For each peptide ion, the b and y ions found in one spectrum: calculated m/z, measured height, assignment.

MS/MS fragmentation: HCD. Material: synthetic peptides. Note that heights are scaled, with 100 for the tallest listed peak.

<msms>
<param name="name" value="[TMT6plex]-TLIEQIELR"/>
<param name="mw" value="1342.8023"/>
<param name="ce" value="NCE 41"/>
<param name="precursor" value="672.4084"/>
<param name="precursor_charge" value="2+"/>
<mass_to_charge>175.119 288.203 331.218 417.246 444.302 530.330 557.386 658.388 686.429 787.431 814.487 900.515 927.571 1013.599 1056.614</mass_to_charge>
<abundance>92.0 100.0 54.0 8.0 71.0 7.0 62.0 25.0 67.0 13.0 65.0 15.0 11.0 16.0 10.0</abundance>
<ion>"y1" "y2" "b1" "y3" "b2" "y4" "b3" "y5" "b4" "y6" "b5" "y7" "b6" "y8" "b7"</ion>
</msms>

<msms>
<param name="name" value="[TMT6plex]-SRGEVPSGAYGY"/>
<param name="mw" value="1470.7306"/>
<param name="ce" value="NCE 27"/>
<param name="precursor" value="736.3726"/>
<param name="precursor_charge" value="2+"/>
<mass_to_charge>182.081 239.103 402.166 428.248 471.764 473.303 500.275 530.225 535.793 617.325 645.836 659.367 714.309 758.436 813.378 942.521 999.542 1070.579 1155.543 1233.642 1290.664</mass_to_charge>
<abundance>12.0 17.0 14.0 5.0 5.0 3.0 17.0 1.0 71.0 100.0 76.0 20.0 31.0 37.0 6.0 6.0 10.0 43.0 2.0 10.0 5.0</abundance>
<ion>"y1" "y2" "y3" "b6++" "b7++" "b2" "b8++" "y5" "b9++" "b10++" "b11++" "b4" "y7" "b5" "y8" "b7" "b8" "b9" "y11" "b10" "b11"</ion>
</msms>

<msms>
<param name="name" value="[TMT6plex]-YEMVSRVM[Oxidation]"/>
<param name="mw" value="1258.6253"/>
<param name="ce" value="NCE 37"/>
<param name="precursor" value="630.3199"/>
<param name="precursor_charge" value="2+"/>
<mass_to_charge>166.053 265.122 393.234 498.263 508.255 522.276 547.797 653.317 738.364 752.385 839.417 867.406 995.518</mass_to_charge>
<abundance>24.0 10.0 21.0 100.0 2.0 56.0 15.0 89.0 9.0 78.0 39.0 10.0 4.0</abundance>
<ion>"y1" "y2" "b1" "b6++" "y4" "b2" "b7++" "b3" "y6" "b4" "b5" "y7" "b6"</ion>
</msms>

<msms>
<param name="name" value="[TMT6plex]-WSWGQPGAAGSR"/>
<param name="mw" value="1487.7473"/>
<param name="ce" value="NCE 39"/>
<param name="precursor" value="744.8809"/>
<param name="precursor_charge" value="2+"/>
<mass_to_charge>175.119 262.151 319.172 390.210 416.250 461.247 503.282 518.268 615.321 689.361 743.379 746.382 800.401 874.441 986.480 1028.515 1073.512 1099.552 1170.589</mass_to_charge>
<abundance>72.0 8.0 18.0 22.0 100.0 9.0 80.0 11.0 100.0 33.0 12.0 47.0 55.0 78.0 29.0 7.0 70.0 8.0 3.0</abundance>
<ion>"y1" "y2" "y3" "y4" "b1" "y5" "b2" "y6" "y7" "b3" "y8" "b4" "y9" "b5" "y10" "b7" "y11" "b8" "b9"</ion>
</msms>

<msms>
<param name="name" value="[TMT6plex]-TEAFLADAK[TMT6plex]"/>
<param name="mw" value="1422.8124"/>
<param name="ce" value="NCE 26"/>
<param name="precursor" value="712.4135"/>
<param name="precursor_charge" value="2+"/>
<mass_to_charge>331.218 376.276 447.313 460.260 531.298 562.340 633.377 678.366 746.461 791.450 862.487 893.529 964.567 977.514 1048.551 1093.609</mass_to_charge>
<abundance>8.0 10.0 83.0 19.0 20.0 11.0 28.0 22.0 20.0 25.0 12.0 19.0 21.0 100.0 10.0 13.0</abundance>
<ion>"b1" "y1" "y2" "b2" "b3" "y3" "y4" "b4" "y5" "b5" "b6" "y6" "y7" "b7" "b8" "y8"</ion>
</msms>

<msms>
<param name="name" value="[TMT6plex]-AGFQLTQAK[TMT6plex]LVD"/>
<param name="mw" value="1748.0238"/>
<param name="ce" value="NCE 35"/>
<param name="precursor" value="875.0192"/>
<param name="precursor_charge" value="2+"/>
<mass_to_charge>301.207 358.229 505.297 633.356 702.424 746.440 758.966 774.492 808.500 847.488 902.551 975.546 1003.599 1046.583 1116.683 1244.741 1448.831</mass_to_charge>
<abundance>40.0 19.0 18.0 36.0 100.0 22.0 72.0 18.0 42.0 15.0 9.0 20.0 17.0 18.0 10.0 6.0 8.0</abundance>
<ion>"b1" "b2" "b3" "b4" "b9++" "b5" "b10++" "y5" "b11++" "b6" "y6" "b7" "y7" "b8" "y8" "y9" "y11"</ion>
</msms>

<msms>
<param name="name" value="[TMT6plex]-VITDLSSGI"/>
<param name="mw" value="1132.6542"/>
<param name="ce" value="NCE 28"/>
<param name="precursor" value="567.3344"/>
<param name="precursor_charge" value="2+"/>
<mass_to_charge>132.102 189.123 276.155 363.187 442.323 658.397 771.481 858.513 945.545 1002.567</mass_to_charge>
<abundance>37.0 54.0 37.0 7.0 16.0 100.0 92.0 88.0 31.0 35.0</abundance>
<ion>"y1" "y2" "y3" "y4" "b2" "b4" "b5" "b6" "b7" "b8"</ion>
</msms>